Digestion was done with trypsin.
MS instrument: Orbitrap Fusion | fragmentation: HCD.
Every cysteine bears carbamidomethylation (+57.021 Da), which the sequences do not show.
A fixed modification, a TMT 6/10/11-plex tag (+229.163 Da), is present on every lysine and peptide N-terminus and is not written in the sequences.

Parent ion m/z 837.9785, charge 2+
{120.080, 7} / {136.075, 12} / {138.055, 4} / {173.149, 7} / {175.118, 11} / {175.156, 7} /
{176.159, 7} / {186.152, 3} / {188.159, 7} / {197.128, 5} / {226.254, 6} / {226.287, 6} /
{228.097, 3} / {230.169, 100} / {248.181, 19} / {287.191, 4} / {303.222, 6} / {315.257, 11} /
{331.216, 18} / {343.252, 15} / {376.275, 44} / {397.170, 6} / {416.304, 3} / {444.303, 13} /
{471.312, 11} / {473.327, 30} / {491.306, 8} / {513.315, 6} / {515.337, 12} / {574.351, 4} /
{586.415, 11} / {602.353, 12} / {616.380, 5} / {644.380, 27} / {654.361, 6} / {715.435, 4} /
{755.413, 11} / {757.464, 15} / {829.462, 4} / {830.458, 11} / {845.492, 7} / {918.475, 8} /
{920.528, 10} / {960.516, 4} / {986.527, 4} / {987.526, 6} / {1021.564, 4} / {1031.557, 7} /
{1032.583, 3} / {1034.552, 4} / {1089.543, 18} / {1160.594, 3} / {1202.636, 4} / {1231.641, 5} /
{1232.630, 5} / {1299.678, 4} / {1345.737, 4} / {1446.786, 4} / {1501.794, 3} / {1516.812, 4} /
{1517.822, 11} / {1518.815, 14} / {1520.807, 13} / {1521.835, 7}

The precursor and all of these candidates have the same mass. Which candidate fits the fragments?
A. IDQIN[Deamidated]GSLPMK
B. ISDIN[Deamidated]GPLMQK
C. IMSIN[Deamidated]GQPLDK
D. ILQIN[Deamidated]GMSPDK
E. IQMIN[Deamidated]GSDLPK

E - IQMIN[Deamidated]GSDLPK.

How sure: good
Interpreted peaks:
376.275	y_1
473.327	y_2
586.415	y_3
845.492	y_6
960.516	y_7
343.252	b_1
471.312	b_2
602.353	b_3
715.435	b_4
830.458	b_5
1089.543	b_8
1202.636	b_9
1299.678	b_10
315.257	a_1
574.351	a_3
829.462	precursor-NH3^2
230.169	tag ion
Probable co-eluting peptide: TLAELYTYDK/2 at m/z 837.97, with b_2 444.303, b_3 515.337, b_4 644.380, y_3 654.361, y_4 755.413, b_5 757.464, y_5 918.475, b_6 920.528, y_6 1031.557, y_7 1160.594, y_8 1231.641